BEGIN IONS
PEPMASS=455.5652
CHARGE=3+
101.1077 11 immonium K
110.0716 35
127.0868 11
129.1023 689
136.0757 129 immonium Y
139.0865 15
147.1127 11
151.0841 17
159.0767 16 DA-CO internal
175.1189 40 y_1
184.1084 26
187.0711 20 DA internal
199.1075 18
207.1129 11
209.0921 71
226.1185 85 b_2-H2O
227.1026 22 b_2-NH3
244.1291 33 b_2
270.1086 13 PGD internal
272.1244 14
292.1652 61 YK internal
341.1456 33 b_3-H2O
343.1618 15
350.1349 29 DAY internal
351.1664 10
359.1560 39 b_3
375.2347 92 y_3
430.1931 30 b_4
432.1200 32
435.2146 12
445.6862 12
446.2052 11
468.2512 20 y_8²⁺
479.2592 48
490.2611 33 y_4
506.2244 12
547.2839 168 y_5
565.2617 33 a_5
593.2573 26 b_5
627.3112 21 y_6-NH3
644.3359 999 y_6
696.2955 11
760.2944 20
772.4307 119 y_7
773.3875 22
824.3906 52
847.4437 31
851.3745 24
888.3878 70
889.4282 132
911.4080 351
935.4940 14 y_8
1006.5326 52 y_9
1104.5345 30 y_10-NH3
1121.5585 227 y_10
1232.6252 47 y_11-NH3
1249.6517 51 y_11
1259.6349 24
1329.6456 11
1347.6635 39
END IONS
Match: DKDAYKPGDSIR [99%]
Formula: C58H93N17O21; Error: +0.4 ppm; Bonds covered: 10 of 11; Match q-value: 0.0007; Protein match: Putative Surface associated S-layer protein (NCAV_0187, A0A2K5AP30); Species: Candidatus Nitrosocaldus; Precursor neutral mass: 1363.674 Da; Peptide ends: one end was not made by the enzyme

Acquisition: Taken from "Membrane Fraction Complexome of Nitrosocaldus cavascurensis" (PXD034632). Species: Candidatus Nitrosocaldus cavascurensis. The study investigates the subunit composition of the archaeal ammonia monooxygenase (AMO) complex using blue-native PAGE complexome profiling of membrane protein complexes. This dataset covers the thermophilic ammonia-oxidizing archaeon Nitrosocaldus cavascurensis, grown as a bioreactor batch culture; selected gel bands from one membrane preparation were analysed by mass spectrometry. Conditions of this sample: material: cell membrane fraction; medium: freshwater medium with 1 mM ammonium chloride and 1 mM pyruvate; setting: bioreactor batch culture at 68 °C, pH 7.0; extract: n-dodecyl-beta-D-maltoside solubilized membrane proteins, blue-native PAGE gel bands. The proteins underwent trypsin digestion. For these measurements the instrument was Q Exactive HF. Charge deconvolution was applied to those fragments whose charge was readable.